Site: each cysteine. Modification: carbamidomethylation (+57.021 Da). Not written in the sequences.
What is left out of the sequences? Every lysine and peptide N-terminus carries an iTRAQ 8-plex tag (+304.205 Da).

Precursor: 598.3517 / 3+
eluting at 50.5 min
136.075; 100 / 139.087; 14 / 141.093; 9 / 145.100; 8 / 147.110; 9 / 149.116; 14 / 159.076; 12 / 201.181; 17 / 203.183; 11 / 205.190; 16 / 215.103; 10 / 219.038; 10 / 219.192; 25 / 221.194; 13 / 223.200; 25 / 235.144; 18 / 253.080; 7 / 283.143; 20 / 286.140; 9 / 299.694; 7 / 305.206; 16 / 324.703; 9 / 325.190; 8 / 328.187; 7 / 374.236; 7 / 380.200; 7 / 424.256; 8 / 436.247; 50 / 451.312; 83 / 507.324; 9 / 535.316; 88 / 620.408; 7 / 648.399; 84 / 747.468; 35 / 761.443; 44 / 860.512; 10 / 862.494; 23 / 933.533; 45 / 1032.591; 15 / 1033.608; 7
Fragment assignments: 136.08 immonium Y | 215.10 VN(deam) internal | 286.14 VN(deam)A internal | 299.69 y(2)^2+ | 436.25 b(1) | 451.31 y(1) | 507.32 a(2) | 535.32 b(2) | 620.41 a(3) | 648.40 b(3) | 747.47 b(4) | 761.44 y(3) | 860.51 y(4) | 862.49 b(5) | 933.53 b(6) | 1032.59 b(7)
Potential peptides:
1) MVLVN(deam)AVYFK [0.99]
Calculated mass: 1792.0418 Da
Precursor error: -4.8 ppm
Matched intensity: 68%
Bonds covered: 9 of 9
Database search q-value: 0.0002
Measured neutral mass: 1792.033 Da
Stretches of unproven order: none

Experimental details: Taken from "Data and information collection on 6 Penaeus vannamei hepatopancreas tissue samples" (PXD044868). The sample originates from Penaeus vannamei. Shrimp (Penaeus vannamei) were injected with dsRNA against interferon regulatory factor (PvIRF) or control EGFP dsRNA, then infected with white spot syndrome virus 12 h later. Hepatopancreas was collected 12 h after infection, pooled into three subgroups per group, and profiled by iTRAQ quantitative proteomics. Sample details: material: hepatopancreas; treatment: white spot syndrome virus infection; time: 12 h post infection. The protease used was trypsin. Spectra from Q Exactive HF.